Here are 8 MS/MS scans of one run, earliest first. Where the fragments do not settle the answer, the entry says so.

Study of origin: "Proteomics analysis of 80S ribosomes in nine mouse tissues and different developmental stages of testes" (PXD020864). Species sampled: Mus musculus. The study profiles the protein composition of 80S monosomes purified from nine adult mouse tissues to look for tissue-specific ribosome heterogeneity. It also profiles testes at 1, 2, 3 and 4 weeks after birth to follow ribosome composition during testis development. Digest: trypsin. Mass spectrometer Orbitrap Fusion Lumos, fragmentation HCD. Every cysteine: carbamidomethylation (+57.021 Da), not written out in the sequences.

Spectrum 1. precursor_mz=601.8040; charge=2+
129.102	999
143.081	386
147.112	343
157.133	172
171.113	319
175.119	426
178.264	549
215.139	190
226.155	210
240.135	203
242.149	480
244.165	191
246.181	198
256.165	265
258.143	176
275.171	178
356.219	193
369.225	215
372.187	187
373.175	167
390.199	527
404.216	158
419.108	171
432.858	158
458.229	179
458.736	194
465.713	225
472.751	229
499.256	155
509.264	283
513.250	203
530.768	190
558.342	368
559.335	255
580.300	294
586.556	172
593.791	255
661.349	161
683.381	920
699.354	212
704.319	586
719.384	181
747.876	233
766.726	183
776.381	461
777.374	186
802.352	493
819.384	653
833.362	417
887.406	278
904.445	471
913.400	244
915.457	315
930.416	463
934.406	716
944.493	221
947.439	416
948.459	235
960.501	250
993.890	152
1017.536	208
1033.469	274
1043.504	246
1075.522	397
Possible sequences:
  AALQDEK[Carbamyl]EQK 0.85
Elemental formula: C49H83N15O20
Calculated monoisotopic mass: 1201.5939 Da
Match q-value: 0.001
From protein: Cytochrome P450 4B1 (Cyp4b1, Q64462)
Species: Mus musculus
Matched peaks: 147.112 (y1); 275.171 (y2); 404.216 (y3); 819.384 (y6); 947.439 (y7); 530.768 (y8++); 143.081 (b2); 256.165 (b3); 129.102 (y1-H2O); 258.143 (y2-NH3); 802.352 (y6-NH3); 930.416 (y7-NH3); 465.713 (y7-NH3++); 1043.504 (y8-NH3)

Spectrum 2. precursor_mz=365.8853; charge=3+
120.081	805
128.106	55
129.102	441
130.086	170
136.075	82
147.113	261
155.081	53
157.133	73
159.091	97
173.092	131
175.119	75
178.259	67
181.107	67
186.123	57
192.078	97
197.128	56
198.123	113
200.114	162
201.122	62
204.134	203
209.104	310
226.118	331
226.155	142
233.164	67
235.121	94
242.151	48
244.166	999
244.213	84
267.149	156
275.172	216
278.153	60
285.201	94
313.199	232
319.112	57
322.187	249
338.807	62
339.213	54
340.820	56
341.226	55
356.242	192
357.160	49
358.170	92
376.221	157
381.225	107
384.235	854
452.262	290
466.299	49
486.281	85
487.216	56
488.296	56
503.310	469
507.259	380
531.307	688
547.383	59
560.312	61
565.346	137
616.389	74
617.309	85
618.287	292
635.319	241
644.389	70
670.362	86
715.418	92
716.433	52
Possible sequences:
  [Carbamyl]-RLAFIAHPK 0.80
Matched peaks: 147.113 (y1); 244.166 (y2); 381.225 (y3); 452.262 (y4); 565.346 (y5); 200.114 (b1); 313.199 (b2); 384.235 (b3); 531.307 (b4); 644.389 (b5); 129.102 (y1-H2O); 130.086 (y1-NH3); 226.155 (y2-H2O); 285.201 (a2); 356.242 (a3); 503.310 (a4); 616.389 (a5); 181.107 (int. AH-CO); 209.104 (int. AH); 235.121 (int. HP); 322.187 (int. IAH); 120.081 (immonium F)

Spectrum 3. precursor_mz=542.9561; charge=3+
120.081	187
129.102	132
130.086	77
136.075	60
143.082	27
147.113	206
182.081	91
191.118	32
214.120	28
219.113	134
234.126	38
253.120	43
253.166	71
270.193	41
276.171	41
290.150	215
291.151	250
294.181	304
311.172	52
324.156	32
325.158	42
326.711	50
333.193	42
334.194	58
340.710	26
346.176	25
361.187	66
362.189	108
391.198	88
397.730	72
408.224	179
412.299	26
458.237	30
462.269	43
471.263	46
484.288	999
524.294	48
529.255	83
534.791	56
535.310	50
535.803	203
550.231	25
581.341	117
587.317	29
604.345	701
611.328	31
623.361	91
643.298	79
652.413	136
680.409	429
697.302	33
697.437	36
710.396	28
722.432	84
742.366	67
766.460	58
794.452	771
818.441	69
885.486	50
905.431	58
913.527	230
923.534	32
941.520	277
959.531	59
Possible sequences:
  RNPGVVVYVNPRPC 0.75
Matched peaks: 529.255 (y4); 643.298 (y5); 742.366 (y6); 905.431 (y7); 524.294 (b5); 623.361 (b6); 722.432 (b7); 885.486 (b8); 136.075 (immonium Y)

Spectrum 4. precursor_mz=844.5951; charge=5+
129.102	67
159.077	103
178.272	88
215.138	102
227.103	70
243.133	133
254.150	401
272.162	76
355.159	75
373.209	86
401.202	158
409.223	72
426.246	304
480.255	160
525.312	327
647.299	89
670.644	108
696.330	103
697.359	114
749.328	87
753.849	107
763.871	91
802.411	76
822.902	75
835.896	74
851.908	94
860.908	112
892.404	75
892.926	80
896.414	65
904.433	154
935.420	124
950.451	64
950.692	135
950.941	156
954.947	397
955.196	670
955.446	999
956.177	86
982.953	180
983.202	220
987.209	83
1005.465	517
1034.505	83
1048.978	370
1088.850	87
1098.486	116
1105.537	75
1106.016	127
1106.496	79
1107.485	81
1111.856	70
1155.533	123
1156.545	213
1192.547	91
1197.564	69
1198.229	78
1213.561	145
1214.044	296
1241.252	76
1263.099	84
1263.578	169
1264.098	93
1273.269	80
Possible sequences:
  ASLEPEQEAGHQTEGKVDTLSPEEEARGQAESEGDVPGPR picked at isotope +2 0.80
  ASLEPEQEAGHQ[Deamidated]TEGKVDTLSPEEEARGQAESEGDVPGPR picked at isotope +1 0.05
  ASLEPEQ[Deamidated]EAGHQTEGKVDTLSPEEEARGQAESEGDVPGPR picked at isotope +1 0.05
The 1 Da shift has two readings: isotope or deamidation.
From protein: Cell growth regulator with EF hand domain protein 1 (Cgref1, Q8R1U2)
Species: Mus musculus
Matched peaks under the best match: 426.246 (y4); 525.312 (y5); 697.359 (y7); 892.404 (y17++); 1005.465 (y19++); 670.644 (y19+++); 1048.978 (y20++); 1105.537 (y21++); 1213.561 (y23++); 1263.099 (y24++); 1111.856 (y32+++); 1197.564 (y34+++); 159.077 (b2); 272.162 (b3); 401.202 (b4); 955.446 (b9); 896.414 (b17++); 409.223 (y4-NH3); 254.150 (b3-H2O); 373.209 (a4); 215.138 (int. TL); 227.103 (int. EP); 243.133 (int. LE); 355.159 (int. PEQ)

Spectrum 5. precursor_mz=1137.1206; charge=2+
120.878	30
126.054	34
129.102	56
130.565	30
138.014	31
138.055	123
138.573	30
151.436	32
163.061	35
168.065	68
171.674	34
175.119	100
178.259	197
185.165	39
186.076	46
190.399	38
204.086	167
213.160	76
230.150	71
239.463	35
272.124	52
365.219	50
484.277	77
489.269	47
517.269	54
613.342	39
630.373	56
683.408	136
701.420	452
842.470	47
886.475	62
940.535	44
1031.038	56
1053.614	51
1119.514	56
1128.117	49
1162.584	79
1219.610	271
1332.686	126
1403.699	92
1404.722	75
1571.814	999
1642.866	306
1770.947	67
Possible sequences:
  VISTTKAPAAIGPYSQAVQVDR picked at isotope +1 0.90
Elemental formula: C100H166N28O32
Calculated monoisotopic mass: 2271.2223 Da
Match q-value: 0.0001
From protein: 2-iminobutanoate/2-iminopropanoate deaminase (Rida, P52760)
Species: Mus musculus
Matched peaks: 175.119 (y1); 517.269 (y4); 1162.584 (y10); 1219.610 (y11); 1332.686 (y12); 1571.814 (y15); 1642.866 (y16); 1770.947 (y17); 213.160 (b2); 630.373 (b6); 701.420 (b7); 940.535 (b10); 1053.614 (b11); 484.277 (b5-H2O); 683.408 (b7-H2O); 185.165 (a2); 1128.117 (precursor-NH3++); 230.150 (int. TK)

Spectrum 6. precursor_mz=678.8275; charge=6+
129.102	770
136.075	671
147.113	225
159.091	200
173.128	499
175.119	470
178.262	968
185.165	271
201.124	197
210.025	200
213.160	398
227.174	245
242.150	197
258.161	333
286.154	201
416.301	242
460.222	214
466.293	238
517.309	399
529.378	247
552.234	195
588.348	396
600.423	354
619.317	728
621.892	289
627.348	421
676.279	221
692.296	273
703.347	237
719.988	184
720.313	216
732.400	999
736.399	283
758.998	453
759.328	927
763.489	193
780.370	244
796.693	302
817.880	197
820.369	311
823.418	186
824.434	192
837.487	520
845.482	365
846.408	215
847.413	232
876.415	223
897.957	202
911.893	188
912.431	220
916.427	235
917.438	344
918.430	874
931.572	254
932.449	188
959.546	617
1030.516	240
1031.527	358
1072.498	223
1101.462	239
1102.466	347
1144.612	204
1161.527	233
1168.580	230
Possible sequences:
  [Acetyl]-AKEWGYASHNGPDHWHELYPIAKGDNQSPIELHTK 0.35
Matched peaks: 147.113 (y1); 627.348 (y5); 837.487 (y7); 242.150 (b2); 1072.498 (b9); 719.988 (b18+++); 129.102 (y1-H2O); 136.075 (immonium Y); 159.091 (immonium W)

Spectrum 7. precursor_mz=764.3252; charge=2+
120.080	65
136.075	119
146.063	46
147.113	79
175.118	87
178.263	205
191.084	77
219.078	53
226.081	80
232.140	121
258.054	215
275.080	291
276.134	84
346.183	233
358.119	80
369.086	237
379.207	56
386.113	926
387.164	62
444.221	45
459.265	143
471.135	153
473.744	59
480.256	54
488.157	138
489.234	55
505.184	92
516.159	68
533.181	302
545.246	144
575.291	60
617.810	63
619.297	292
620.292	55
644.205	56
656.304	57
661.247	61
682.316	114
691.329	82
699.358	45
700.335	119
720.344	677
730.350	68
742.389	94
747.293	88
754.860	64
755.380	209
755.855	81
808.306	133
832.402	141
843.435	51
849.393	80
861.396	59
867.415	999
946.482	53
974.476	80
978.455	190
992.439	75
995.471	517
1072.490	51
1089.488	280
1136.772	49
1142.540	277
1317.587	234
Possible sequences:
  CNQ[Ammonia-loss]FQFTCLNGR 0.70
Matched peaks: 175.118 (y1); 232.140 (y2); 346.183 (y3); 459.265 (y4); 619.297 (y5); 720.344 (y6); 867.415 (y7); 995.471 (y8); 1142.540 (y9); 275.080 (b2); 386.113 (b3); 533.181 (b4); 808.306 (b6); 489.234 (y8-H2O++); 258.054 (b2-NH3); 369.086 (b3-NH3); 516.159 (b4-NH3); 358.119 (a3); 505.184 (a4); 226.081 (int. NQ[Ammonia-loss]); 276.134 (int. FQ); 387.164 (int. Q[Ammonia-loss]FQ); 120.080 (immonium F)

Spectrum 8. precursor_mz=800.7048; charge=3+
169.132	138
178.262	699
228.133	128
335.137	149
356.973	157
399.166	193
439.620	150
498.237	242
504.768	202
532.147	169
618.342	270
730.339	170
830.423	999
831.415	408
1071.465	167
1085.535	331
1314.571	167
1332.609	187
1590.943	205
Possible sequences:
  VPWDPIDESMSGPGTPDAQLMR picked at isotope +1 0.60
Matched peaks: 618.342 (y5); 830.423 (y7); 1085.535 (y10); 498.237 (b4); 1314.571 (b12); 169.132 (a2); 399.166 (int. PWD)